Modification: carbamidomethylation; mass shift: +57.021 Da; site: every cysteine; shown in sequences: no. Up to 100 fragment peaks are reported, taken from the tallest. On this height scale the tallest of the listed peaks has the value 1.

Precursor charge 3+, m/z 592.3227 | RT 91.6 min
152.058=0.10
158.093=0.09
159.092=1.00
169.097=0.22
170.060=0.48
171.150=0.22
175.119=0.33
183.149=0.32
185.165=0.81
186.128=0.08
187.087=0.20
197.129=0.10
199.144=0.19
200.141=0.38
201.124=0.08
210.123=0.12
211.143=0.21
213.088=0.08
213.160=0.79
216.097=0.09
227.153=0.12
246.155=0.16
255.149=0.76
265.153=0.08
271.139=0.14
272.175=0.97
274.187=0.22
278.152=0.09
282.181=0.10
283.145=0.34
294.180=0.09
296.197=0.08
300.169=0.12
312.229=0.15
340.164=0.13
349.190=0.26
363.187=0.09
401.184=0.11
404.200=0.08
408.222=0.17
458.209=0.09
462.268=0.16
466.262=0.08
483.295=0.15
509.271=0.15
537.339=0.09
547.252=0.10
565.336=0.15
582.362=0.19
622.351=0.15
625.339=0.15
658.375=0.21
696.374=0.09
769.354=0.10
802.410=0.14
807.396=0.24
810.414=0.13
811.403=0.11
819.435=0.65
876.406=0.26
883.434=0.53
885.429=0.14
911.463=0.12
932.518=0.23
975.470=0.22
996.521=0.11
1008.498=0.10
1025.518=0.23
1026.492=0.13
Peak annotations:
ion	m/z
y2	278.152
y3	349.190
y4	462.268
y5	625.339
y6	696.374
y7	810.414
y8	911.463
y9	1025.518
b2	213.160
b3	312.229
b6	582.362
b6-NH3	565.336
a2	185.165
VGN internal	271.139
GNPA internal	340.164
Plausible peptides:
#1 VLVVGNPANTNAYIAMK, probability 0.99
Mods: none
Share of listed intensity explained: 23%
Backbone bonds with an ion: 11 of 16
Protein's organism: Cupriavidus metallidurans
Apparently also in the isolation window: WLGGM[+15.9949]LTNFK/2 at m/z 591.80, with y2 294.180, b2 300.169, y3 408.222, y4 509.271, y5 622.351, y8 883.434, y9 996.521

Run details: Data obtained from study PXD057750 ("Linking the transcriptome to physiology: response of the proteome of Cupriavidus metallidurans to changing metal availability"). Organism: Cupriavidus metallidurans CH34. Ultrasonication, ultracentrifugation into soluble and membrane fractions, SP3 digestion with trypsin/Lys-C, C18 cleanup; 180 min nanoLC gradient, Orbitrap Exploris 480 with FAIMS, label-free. The sample: medium: Tris-buffered mineral salt medium with sodium gluconate. Cleavage enzyme: trypsin. How were the spectra acquired? On Orbitrap Exploris 480, using HCD.